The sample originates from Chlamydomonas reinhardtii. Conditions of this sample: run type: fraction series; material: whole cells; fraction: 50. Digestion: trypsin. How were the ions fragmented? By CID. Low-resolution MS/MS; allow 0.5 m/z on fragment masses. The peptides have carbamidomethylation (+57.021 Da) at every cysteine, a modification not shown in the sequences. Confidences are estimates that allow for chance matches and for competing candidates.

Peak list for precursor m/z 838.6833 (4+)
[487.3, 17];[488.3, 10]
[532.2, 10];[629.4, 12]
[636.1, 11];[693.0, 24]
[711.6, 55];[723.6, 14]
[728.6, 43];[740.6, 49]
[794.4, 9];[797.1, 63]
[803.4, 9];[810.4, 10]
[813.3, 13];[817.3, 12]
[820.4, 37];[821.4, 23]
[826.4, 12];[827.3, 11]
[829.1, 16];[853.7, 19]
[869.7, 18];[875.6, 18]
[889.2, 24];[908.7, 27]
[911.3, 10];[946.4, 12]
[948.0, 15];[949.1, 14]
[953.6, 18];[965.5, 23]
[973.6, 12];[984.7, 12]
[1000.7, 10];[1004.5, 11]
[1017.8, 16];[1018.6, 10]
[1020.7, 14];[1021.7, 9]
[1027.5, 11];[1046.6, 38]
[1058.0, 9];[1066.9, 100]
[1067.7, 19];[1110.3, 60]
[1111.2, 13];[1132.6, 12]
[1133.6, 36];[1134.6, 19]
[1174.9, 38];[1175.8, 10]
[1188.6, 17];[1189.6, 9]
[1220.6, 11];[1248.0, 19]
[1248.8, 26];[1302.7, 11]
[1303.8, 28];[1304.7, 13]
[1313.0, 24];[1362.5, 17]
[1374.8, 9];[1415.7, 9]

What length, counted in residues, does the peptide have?
Its length is 31 residues.

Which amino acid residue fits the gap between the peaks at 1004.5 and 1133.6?
The separation is 129.1, consistent with glutamate (E) at residue mass 129.0.

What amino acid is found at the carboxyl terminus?
The residue is arginine (R).

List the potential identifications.
SKGWGIVEFESPEEALHAIQTLNGAELGGRR
Match confidence: 0.99

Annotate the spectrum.
mz,ion
1066.9,y20++
797.1,y15++
1110.3,y21++
711.6,y20+++
740.6,y21+++
728.6,b7 or y14++
1174.9,y22++
1046.6,y29+++
1133.6,b10
908.7,y25+++
1313.0,y24++
693.0,y13++
965.5,y27+++
1248.0,y23++
1134.6,b10 M+1
853.7,y16++
953.6,y18++
875.6,y24+++
1362.5,y25++
946.4,y26+++
629.4,b6
984.7,b18++
1004.5,b9
1027.5,y28+++
1220.6,b11